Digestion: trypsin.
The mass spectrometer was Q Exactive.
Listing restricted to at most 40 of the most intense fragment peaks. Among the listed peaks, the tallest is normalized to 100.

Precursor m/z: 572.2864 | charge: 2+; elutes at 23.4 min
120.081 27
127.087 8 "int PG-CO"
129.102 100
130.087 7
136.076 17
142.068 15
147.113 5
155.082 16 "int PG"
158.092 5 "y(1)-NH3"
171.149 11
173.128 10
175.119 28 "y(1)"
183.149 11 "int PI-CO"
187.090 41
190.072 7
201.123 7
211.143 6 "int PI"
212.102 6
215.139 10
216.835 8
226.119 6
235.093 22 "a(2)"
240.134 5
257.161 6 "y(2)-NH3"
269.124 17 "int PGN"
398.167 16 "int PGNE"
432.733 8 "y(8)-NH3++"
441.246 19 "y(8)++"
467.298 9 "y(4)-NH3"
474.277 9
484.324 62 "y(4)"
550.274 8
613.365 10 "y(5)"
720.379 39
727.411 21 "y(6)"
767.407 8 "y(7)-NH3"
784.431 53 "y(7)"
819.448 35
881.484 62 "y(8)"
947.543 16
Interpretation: MMPGNEPIVR 99%
Mods: none
Chemical formula: C48H82N14O14S2
Mass error: +0.5 ppm
Protein match: FAD/NAD(P)-binding domain-containing protein (AA0117_g1297, A0A177DY12)
Order not shown by the fragments: P7-V9